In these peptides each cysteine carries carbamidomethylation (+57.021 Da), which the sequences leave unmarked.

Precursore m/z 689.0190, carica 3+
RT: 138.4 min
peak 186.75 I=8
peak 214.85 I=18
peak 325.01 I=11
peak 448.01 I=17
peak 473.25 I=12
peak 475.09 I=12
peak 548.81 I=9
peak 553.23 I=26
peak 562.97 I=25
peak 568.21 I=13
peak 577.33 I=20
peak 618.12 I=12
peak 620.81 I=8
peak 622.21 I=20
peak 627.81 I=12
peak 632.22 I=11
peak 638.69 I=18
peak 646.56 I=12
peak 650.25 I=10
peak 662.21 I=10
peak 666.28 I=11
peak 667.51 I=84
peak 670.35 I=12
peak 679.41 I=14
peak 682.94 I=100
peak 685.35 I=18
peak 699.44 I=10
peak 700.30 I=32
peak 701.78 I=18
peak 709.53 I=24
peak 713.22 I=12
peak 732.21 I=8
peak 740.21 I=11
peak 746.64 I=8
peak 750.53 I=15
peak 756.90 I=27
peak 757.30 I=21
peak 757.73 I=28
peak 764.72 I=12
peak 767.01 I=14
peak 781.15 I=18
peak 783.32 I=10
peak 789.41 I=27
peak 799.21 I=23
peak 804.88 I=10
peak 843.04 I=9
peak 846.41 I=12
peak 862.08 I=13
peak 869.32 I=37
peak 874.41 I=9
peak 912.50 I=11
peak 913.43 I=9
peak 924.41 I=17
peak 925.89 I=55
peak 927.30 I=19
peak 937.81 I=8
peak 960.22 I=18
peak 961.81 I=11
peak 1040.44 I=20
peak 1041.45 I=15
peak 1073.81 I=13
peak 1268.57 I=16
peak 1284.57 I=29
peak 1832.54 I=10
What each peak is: 553.23 y5, 666.28 y6, 781.15 y7, 912.50 y8, 638.69 y12²⁺, 869.32 y16²⁺, 925.89 y17²⁺, 214.85 b2, 475.09 b4, 789.41 b7, 846.41 b8, 1040.44 b10, 577.33 b11²⁺, 1284.57 b12, 700.30 b13²⁺, 756.90 b14²⁺, 843.04 b16²⁺, 924.41 b17²⁺, 960.22 b18²⁺, 685.35 b6-NH3, 568.21 b11-H2O²⁺, 1041.45 b10 M+1
Top candidate: TIIFNLSGHGLMDLN(+0.98)GYAK
Posterior probability: 70%
Alternatives: none found

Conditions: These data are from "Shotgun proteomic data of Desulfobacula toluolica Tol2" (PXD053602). The sample material stems from Desulfobacula toluolica Tol2. The sample: strain: Tol2; material: cells. Protease used: trypsin. Data were collected on Bruker Daltonics amaZon series. Fragment tolerance: 0.5 m/z.